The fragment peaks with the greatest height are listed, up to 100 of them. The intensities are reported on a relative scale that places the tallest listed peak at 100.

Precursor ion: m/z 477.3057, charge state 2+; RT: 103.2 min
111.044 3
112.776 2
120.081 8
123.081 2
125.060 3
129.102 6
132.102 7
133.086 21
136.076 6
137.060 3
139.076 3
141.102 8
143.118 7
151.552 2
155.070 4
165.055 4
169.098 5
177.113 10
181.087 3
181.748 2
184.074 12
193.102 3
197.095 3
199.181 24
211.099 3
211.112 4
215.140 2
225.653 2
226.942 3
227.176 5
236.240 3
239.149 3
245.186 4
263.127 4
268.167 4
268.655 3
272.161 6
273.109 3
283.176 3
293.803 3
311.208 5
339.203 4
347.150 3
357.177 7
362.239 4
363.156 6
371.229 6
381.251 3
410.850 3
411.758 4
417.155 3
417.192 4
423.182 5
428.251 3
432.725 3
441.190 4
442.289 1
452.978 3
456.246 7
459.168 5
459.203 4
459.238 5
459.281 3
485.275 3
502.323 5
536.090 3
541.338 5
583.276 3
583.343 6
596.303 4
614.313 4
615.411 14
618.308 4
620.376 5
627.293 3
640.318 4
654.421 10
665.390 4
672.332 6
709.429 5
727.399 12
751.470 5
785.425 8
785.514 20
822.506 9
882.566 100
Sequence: APGLLKELL 99%
Modifications: none; Molecular formula: C45H80N10O12; Monoisotopic mass: 952.5957 Da; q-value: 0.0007; Taxon: Homo sapiens; Neutral mass: 952.597 Da; Residues the ladder does not order: G3-L4, K6-E7
Labelled peaks:
* 132.102 = y1
* 141.102 = a2
* 169.098 = b2
* 227.176 = y2-H2O
* 245.186 = y2
* 268.167 = int(PGL)
* 311.208 = a4
* 339.203 = b4
* 371.229 = int(LKE)
* 381.251 = int(PGLL)
* 411.758 = b8(2+)
* 502.323 = y4
* 615.411 = y5
* 709.429 = b7
* 785.514 = y7
* 822.506 = b8
* 882.566 = y8

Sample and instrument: The sample derives from Homo sapiens. The sample: material: primary tumor tissue (colon); clinical group: colorectal adenocarcinoma; extract: HLA class I peptides (W6/32 immunoprecipitation). A protease was not used on the sample before the peptides were measured. Spectra were acquired on Orbitrap Ascend.